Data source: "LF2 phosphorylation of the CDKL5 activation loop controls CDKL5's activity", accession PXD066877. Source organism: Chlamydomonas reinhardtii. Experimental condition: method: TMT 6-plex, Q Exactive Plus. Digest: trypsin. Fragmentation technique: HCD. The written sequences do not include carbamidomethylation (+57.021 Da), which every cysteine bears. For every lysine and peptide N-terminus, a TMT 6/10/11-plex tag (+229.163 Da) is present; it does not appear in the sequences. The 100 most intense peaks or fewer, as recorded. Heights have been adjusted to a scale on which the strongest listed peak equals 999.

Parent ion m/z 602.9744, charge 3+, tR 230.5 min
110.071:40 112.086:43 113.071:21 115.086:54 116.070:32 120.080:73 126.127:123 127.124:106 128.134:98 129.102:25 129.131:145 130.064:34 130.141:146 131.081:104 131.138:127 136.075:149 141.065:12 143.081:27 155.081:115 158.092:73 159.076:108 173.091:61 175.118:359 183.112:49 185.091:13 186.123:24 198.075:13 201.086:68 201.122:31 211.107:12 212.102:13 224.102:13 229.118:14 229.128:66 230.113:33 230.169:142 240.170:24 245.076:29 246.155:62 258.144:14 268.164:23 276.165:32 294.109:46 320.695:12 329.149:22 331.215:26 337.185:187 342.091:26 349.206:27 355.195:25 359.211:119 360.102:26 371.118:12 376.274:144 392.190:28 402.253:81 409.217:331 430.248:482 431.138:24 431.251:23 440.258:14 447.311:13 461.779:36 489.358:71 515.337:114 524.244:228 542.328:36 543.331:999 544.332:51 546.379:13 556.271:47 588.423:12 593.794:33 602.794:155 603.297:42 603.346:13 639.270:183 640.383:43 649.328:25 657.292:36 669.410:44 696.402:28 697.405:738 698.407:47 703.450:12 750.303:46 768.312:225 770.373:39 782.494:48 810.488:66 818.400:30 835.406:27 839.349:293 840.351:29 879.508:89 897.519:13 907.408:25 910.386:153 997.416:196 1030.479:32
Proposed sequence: EALPGLSAAEDDYAR
Conf.: 99%
Chemical formula: C75[13C]4H124N19[15N]O28; Mass error: +0.8 ppm; Precursor neutral mass: 1805.901 Da; Residues the ladder does not order: none
Fragment ions: [(112.086, "immonium R-NH3"), (115.086, "internal-AA-CO"), (126.127, "tag reporter"), (127.124, "tag reporter"), (128.134, "tag reporter"), (129.131, "tag reporter"), (130.141, "tag reporter"), (131.081, "internal-SA-CO"), (131.138, "tag reporter"), (136.075, "immonium Y"), (141.065, "internal-SA-H2O"), (143.081, "internal-AA"), (155.081, "internal-PG"), (158.092, "y1-NH3+"), (159.076, "internal-SA"), (173.091, "internal-AE-CO"), (175.118, "y1+"), (183.112, "internal-LS-H2O"), (201.086, "internal-AE"), (201.122, "internal-LS"), (212.102, "internal-SAA-H2O"), (229.128, "y2-NH3+"), (230.113, "internal-SAA"), (230.169, "whole tag"), (245.076, "internal-ED"), (246.155, "y2+"), (258.144, "internal-GLS"), (268.164, "internal-LPG"), (331.215, "a1+"), (342.091, "internal-EDD-H2O"), (355.195, "internal-PGLS"), (359.211, "b1+"), (360.102, "internal-EDD"), (392.190, "y3-NH3+"), (402.253, "a2+"), (409.217, "y3+"), (430.248, "b2+"), (431.138, "internal-AEDD"), (431.251, "b2+ isotope"), (515.337, "a3+"), (524.244, "y4+"), (543.331, "b3+"), (544.332, "b3+ isotope"), (639.270, "y5+"), (640.383, "b4+"), (669.410, "a5+"), (697.405, "b5+"), (698.407, "b5+ isotope"), (750.303, "y6-H2O+"), (768.312, "y6+"), (782.494, "a6+"), (810.488, "b6+"), (839.349, "y7+"), (840.351, "y7+ isotope"), (879.508, "b7-H2O+"), (897.519, "b7+"), (910.386, "y8+"), (997.416, "y9+")]